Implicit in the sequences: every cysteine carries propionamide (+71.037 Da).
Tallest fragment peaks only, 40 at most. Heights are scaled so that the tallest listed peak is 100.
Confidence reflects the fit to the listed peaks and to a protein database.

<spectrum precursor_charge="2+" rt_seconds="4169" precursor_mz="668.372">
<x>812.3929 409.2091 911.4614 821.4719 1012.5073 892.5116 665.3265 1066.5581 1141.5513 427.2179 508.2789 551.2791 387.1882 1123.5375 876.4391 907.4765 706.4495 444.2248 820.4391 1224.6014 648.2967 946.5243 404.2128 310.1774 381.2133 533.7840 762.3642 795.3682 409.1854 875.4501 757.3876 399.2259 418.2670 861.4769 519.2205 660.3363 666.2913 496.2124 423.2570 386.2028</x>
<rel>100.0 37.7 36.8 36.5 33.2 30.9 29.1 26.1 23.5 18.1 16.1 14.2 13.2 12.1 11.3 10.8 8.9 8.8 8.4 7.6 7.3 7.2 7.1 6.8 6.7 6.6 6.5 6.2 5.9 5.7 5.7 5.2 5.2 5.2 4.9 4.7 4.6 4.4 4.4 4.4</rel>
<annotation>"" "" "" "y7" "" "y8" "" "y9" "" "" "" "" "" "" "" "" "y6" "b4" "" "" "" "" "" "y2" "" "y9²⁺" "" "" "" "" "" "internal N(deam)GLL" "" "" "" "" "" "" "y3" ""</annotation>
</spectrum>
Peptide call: LGVCAN(deam)GLLIYK [near certain]
Chemical formula: C61H102N14O17S; Calculated mass: 1334.7268 Da; Matched intensity: 22%; Measured neutral mass: 1334.729 Da; Order not fixed by the main ion series: L1-V3, G7-L9, Y11-K12

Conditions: The sample material stems from Homo sapiens. Experimental condition: material: cerebral cortex; clinical group: chronic traumatic encephalopathy; extract: sarkosyl-insoluble fraction. Digestion protease: trypsin. The instrument in this experiment was timsTOF Pro.